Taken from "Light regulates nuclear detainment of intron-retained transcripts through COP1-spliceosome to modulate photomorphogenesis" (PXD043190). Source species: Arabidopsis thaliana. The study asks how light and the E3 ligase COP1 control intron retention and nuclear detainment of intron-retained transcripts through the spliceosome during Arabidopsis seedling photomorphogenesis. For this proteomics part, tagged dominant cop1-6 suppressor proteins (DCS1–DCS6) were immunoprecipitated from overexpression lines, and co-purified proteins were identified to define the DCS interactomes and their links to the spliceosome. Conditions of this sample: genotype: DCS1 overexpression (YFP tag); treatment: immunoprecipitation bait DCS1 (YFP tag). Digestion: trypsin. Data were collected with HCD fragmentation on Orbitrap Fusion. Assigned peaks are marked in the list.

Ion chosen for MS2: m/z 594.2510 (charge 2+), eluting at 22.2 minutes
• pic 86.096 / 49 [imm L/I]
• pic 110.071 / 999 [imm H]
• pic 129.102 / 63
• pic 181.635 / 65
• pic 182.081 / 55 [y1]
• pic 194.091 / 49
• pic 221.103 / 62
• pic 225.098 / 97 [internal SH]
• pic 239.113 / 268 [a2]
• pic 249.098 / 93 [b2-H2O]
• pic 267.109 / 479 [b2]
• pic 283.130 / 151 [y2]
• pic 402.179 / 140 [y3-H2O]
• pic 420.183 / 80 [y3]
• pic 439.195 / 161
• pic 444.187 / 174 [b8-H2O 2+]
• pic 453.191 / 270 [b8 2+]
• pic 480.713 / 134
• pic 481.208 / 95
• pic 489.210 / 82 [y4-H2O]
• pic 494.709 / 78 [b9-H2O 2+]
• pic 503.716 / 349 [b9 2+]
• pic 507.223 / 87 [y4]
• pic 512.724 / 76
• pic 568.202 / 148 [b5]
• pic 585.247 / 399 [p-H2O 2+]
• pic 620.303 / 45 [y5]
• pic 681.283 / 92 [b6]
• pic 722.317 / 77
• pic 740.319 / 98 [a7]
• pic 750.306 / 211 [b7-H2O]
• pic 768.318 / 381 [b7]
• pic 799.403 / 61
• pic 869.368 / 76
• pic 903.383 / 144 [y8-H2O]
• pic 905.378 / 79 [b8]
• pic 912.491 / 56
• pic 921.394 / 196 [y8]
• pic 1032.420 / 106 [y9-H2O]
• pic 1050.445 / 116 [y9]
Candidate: HEGEDISHTY [very strong, 99%]
Theoretical neutral mass: 1186.4891 Da
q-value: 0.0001
Observed mass: 1186.487 Da
Order not shown by the fragments: G3-D5